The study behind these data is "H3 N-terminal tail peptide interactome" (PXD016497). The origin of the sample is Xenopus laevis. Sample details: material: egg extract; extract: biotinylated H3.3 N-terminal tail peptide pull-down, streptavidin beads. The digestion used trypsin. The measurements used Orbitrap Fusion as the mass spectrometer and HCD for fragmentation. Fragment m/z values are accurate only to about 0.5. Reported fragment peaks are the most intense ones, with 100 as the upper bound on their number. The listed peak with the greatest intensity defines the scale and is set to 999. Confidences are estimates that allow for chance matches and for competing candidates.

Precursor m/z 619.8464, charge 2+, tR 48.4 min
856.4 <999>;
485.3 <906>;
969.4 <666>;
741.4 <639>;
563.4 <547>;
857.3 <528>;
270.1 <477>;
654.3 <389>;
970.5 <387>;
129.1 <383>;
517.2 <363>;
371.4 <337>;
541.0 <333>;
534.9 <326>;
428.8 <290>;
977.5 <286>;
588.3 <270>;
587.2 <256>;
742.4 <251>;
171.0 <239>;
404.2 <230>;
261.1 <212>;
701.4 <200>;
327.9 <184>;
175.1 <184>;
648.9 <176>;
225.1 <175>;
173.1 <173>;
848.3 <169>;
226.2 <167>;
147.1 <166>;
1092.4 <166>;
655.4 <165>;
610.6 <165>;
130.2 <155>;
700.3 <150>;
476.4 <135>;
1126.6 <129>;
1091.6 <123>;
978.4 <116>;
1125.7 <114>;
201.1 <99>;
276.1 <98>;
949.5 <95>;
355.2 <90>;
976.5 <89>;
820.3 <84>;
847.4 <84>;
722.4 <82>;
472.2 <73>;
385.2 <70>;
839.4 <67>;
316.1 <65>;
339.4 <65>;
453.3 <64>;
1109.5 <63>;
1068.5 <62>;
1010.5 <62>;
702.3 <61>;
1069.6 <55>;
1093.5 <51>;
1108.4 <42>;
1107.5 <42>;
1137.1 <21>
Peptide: LGVLDSHLQTR (prob. 99%)
Error: +0.3 ppm | Cleavages seen: 10 of 10 | Precursor neutral mass: 1237.678 Da | Order not shown by the fragments: none
Fragment assignments:
mz,ion
175.1,y(1)
276.1,y(2)
404.2,y(3)
517.2,y(4)
654.3,y(5)
327.9,y(5)^2
741.4,y(6)
371.4,y(6)^2
856.4,y(7)
428.8,y(7)^2
969.4,y(8)
485.3,y(8)^2
1068.5,y(9)
534.9,y(9)^2
1125.7,y(10)
563.4,y(10)^2
171.0,b(2)
270.1,b(3)
722.4,b(7)
839.4,y(7)-NH3
476.4,y(8)-H2O^2
1107.5,y(10)-H2O
1108.4,y(10)-NH3
355.2,a(4)
610.6,precursor-H2O^2
655.4,y(5) 13C
742.4,y(6) 13C
857.3,y(7) 13C
970.5,y(8) 13C